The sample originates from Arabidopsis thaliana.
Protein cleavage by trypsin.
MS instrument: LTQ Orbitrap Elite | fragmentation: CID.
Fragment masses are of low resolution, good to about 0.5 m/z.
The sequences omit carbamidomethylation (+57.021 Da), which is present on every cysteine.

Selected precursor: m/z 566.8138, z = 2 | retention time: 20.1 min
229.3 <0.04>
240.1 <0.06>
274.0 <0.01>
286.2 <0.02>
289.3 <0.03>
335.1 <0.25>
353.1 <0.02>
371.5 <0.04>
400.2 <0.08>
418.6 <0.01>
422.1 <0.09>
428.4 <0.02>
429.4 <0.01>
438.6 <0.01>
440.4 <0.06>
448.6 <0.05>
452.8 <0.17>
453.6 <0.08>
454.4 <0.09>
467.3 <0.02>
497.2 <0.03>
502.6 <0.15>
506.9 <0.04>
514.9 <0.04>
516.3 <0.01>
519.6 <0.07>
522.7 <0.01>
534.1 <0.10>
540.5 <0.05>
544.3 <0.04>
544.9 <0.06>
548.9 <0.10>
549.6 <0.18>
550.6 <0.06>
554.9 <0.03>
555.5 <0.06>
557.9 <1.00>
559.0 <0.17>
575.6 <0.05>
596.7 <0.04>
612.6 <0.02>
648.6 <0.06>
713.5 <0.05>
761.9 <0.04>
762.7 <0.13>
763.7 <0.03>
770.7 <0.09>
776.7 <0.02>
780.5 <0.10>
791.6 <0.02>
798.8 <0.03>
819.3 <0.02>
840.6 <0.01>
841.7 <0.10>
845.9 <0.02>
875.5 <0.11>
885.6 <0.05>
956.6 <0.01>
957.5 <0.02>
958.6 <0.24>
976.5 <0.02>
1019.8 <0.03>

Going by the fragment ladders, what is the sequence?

For precursor m/z 566.8138 and charge 2+: neutral mass 1131.613 Da.

y series, read from the C-terminus, starting from water plus a proton (19.018):
y? 448.6: +429.6 = an unread stretch
y? 519.6: +71.0 = A
y? 648.6: +129.0 = E
y? 762.7: +114.1 = N
y? 875.5: +112.8 = L/I
Delta (MH+ - last y): 257.1 = tentatively A + W, or C(+57.02) + P, or E + K/Q, or R + T, order unknown

b ions read from the N-terminal end; the starting point is a proton (1.007):
b? 371.5: +370.5 = an unread stretch
b? 798.8: +427.3 = an unread stretch
b? 885.6: +86.8 = S
Final b -> MH+ less water: 229.0 = tentatively D + N, or K/Q + T, order unknown

Across the two ladders, b 798.8 to the complement of y 448.6: 113.8 = L/I

The steps fix (257.1 Da)LNEALS(229.0 Da), where a mass stands for residues that they leave open. Each L may be isoleucine.

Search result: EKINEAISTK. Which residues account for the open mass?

The gap of 257.1 is EK, calculated 257.138.
The gap of 229.0 is TK, calculated 229.143.
The whole peptide comes to 1131.614 Da, against 1131.613 measured.

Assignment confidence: firm
Peak annotations: 371.5 b3, 448.6 y4, 502.6 y9^2+ or y5-17, 519.6 y5, 557.9 p-18^2+, 648.6 y6, 762.7 y7, 763.7 y7 isotope, 770.7 a7, 780.5 b7-18, 798.8 b7, 875.5 y8, 885.6 b8